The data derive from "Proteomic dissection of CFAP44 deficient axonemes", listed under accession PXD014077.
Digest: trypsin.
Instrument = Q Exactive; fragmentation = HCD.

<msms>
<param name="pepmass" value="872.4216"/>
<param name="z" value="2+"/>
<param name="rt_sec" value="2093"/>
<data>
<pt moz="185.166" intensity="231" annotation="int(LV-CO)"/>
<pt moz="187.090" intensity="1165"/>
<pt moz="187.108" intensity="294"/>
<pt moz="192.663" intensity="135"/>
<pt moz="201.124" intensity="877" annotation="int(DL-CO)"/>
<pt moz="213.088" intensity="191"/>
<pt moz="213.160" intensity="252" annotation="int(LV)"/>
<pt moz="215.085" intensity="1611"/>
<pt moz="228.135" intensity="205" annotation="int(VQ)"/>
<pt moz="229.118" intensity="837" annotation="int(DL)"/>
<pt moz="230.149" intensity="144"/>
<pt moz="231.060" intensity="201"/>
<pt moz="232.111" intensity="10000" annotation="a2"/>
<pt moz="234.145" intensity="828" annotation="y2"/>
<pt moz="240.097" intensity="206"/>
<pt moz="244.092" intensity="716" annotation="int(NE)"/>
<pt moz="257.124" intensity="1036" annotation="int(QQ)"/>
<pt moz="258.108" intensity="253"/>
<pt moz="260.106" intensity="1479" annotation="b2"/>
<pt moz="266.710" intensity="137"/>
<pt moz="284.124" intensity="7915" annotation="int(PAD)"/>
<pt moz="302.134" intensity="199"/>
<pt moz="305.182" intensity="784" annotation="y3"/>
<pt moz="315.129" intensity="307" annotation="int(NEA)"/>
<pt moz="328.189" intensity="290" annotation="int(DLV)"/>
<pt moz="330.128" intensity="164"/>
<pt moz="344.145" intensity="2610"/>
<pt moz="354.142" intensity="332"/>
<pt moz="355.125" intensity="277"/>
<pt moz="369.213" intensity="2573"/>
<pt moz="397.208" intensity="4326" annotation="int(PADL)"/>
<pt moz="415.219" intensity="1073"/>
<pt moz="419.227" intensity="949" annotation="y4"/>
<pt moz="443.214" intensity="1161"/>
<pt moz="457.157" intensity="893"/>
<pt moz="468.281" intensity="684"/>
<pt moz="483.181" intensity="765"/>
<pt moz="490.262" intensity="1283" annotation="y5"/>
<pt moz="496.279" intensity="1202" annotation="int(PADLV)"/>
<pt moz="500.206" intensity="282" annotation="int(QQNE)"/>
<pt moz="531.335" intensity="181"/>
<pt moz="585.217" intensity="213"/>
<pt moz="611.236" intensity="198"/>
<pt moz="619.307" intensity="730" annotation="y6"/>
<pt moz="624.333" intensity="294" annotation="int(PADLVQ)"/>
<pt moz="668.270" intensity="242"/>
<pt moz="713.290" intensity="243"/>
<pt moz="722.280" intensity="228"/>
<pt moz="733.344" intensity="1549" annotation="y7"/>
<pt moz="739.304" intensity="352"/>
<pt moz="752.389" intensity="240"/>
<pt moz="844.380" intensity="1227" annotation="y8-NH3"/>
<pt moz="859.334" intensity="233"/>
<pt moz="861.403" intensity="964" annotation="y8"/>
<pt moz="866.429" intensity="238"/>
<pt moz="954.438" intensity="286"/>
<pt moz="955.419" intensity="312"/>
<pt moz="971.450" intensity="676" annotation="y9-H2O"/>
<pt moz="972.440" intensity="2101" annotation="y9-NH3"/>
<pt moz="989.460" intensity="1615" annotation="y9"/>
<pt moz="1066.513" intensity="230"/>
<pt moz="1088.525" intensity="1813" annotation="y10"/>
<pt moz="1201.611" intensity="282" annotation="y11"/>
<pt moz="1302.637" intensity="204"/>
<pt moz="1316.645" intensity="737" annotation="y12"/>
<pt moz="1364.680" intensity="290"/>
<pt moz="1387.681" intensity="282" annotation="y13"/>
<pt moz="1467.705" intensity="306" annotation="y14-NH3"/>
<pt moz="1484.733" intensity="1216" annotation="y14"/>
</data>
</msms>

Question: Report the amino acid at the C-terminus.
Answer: Lysine, written K.

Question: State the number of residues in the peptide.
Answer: It contains 16 residues.

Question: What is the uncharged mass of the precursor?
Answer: The expression (m/z − 1.00728) × 2 evaluates to 1742.829 Da.

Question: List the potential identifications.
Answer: C[Carbamidomethyl]VPADLVQQNEANASK
Estimated confidence: 0.99

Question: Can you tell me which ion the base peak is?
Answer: m/z 232.111 is assigned as a2, that is, the first 2 residues (CV), charge 1+, minus CO.

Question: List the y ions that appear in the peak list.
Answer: y2, y3, y4, y5, y6, y7, y8, y9, y10, y11, y12, y13 and y14.